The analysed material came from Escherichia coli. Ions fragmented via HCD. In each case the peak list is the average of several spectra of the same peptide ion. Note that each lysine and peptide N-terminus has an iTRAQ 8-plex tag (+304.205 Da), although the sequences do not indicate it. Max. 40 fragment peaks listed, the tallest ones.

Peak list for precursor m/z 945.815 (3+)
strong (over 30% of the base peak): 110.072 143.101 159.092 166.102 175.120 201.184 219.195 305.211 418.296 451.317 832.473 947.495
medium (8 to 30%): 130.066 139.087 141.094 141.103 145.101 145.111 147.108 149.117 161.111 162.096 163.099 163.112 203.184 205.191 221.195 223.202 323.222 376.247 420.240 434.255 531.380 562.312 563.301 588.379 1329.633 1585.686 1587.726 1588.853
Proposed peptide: AGEWTASIGPDWYGTDVHHK (0.60)
Annotation:
451.317 y(1)
110.072 imm H
159.092 imm W
305.211 whole tag
588.379 y(2)
562.312 b(3)
376.247 b(1)